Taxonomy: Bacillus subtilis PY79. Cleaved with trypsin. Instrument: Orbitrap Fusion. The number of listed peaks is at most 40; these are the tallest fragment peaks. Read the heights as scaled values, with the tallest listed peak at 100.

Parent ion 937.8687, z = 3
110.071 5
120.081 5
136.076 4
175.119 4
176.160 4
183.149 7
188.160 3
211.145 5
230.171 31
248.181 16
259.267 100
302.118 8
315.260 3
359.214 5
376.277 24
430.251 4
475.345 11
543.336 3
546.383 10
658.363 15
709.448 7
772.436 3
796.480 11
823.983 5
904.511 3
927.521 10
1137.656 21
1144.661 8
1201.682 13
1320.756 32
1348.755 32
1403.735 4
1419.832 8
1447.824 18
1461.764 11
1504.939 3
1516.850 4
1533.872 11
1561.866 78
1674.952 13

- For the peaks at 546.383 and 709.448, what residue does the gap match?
  The interval measures 163.065 and matches tyrosine (Y), residue mass 163.063.

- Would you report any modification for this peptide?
  Yes, the peptide has a TMT 6/10/11-plex tag on the N-terminus, a TMT 6/10/11-plex tag on K5 and a TMT 6/10/11-plex tag on K19.

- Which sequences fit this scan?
  (+229.16)-EALDK(+229.16)EGFVNIPIMSYAVK(+229.16)
Reliability: confident, 99%

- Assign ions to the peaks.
  120.081 = imm(F), 136.076 = imm(Y), 183.149 = internal IP-CO, 211.145 = internal IP, 230.171 = intact tag, 359.214 = b1+, 376.277 = y1+, 430.251 = b2+, 475.345 = y2+, 543.336 = b3+, 546.383 = y3+, 658.363 = b4+, 709.448 = y4+, 772.436 = b10-H2O++, 796.480 = y5+, 927.521 = y6+, 1137.656 = y8+, 1144.661 = b6+, 1201.682 = b7+, 1320.756 = a8+, 1348.755 = b8+, 1419.832 = a9+, 1447.824 = b9+, 1533.872 = a10+, 1561.866 = b10+, 1674.952 = b11+

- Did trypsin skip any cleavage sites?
  1 altogether: after K5.

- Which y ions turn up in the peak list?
  y1, y2, y3, y4, y5, y6 and y8.